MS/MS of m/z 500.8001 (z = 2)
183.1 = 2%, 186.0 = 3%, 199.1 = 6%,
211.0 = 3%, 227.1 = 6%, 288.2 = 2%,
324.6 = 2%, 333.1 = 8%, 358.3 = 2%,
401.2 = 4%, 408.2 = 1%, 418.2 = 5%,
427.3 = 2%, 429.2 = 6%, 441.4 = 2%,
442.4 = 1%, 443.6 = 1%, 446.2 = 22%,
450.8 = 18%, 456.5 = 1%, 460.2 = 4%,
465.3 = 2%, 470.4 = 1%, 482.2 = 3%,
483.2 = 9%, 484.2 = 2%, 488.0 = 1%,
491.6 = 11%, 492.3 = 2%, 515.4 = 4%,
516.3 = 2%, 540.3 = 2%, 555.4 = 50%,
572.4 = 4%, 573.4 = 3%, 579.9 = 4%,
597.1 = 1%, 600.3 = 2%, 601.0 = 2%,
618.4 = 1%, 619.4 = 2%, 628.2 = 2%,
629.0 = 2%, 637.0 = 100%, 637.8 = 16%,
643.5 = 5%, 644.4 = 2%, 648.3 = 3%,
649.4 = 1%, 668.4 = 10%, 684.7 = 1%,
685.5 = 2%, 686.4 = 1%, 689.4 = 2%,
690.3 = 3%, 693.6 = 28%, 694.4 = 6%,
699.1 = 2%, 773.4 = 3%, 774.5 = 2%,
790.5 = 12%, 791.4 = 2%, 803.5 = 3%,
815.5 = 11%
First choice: PLFAGNILR 80%; alternatively ANFIPALVR 15%
Observed mass: 999.586 Da
Ion assignments for the first candidate:
- 401.2: y3
- 515.4: y4
- 643.5: y6
- 790.5: y7
- 211.0: b2
- 429.2: b4
- 555.4: y5-NH3
- 773.4: y7-NH3
- 491.6: p-H2O 2+
- 516.3: y4 iso1
- 644.4: y6 iso1
- 774.5: y7-NH3 iso1
- 791.4: y7 iso1

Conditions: Sample conditions: run type: fraction series; organism: Methanosaeta and Candidatus Velamenicoccus archaeovorus (enrichment culture); material: cells; medium: methanogenic medium with limonene as carbon source; extract: 10 000 S pellet (10kS cells); fraction: gel slice 01. Cleaved with trypsin. The fragmentation method was CID, and the measurements were made on LTQ Orbitrap Velos. Fragment tolerance: 0.5 m/z.